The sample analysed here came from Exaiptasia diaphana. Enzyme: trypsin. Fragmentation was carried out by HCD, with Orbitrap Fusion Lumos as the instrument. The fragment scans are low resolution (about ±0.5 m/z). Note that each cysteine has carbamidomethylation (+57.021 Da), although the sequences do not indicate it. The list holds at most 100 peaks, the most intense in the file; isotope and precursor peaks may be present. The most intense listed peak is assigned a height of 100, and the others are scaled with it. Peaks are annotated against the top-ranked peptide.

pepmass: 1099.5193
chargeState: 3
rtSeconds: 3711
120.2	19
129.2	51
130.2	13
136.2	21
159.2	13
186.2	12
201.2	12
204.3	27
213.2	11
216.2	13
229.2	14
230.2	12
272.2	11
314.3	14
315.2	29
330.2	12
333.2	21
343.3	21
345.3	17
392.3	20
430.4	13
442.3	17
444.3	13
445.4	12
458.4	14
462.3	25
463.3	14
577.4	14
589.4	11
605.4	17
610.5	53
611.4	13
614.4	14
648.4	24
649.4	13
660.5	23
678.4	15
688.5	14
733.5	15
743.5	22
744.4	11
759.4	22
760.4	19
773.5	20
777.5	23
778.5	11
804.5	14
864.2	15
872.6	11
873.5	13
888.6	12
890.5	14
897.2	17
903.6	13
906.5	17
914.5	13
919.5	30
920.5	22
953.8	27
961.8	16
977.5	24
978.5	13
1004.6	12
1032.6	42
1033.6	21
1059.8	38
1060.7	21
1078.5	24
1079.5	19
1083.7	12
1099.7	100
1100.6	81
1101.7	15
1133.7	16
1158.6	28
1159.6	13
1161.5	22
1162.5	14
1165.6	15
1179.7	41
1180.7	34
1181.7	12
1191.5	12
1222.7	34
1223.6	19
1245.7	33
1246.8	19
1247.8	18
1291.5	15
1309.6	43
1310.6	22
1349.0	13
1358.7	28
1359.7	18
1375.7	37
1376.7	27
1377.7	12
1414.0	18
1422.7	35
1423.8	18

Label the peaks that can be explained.
| m/z | ion |
|---|---|
| 204.3 | y2 +GK |
| 333.2 | y3 +E |
| 462.3 | y4 +E |
| 648.4 | y5 +W |
| 777.5 | y6 +E |
| 906.5 | y7 +E |
| 977.5 | y8 +A |
| 1078.5 | y9 +T |
| 1191.5 | y10 +L |
| 1375.7 | y12 +PS |
| 688.5 | y12(2+) |
| 953.8 | y17(2+) |
| 1059.8 | y19(2+) +PD |
| 216.2 | b2 +KS |
| 345.3 | b3 +E |
| 458.4 | b4 +L |
| 605.4 | b5 +F |
| 733.5 | b6 +Q |
| 804.5 | b7 +A |
| 919.5 | b8 +D |
| 1032.6 | b9 +I |
| 1179.7 | b10 +F |
| 897.2 | b16(2+) |
| 961.8 | b17(2+) +E |
| 186.2 | y2-H2O |
| 444.3 | y4-H2O |
| 430.4 | a4 |
| 577.4 | a5 |
| 1004.6 | a9 |
| 120.2 | Imm-F |
| 159.2 | Imm-W |
| 649.4 | y5 iso1 |
| 778.5 | y6 iso1 |
| 920.5 | b8 iso1 |
| 978.5 | y8 iso1 |
| 1033.6 | b9 iso1 |
| 1079.5 | y9 iso1 |
| 1180.7 | b10 iso1 |
| 1376.7 | y12 iso1 |

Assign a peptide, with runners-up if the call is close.
- KSELFQADIFPDTKGDEPSLTAEEWEEGK	99%

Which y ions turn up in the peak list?
y2, y3, y4, y5, y6, y7, y8, y9, y10, y12, y17 and y19.

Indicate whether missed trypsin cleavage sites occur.
Cleavage was missed after K1 and K14, for a total of 2.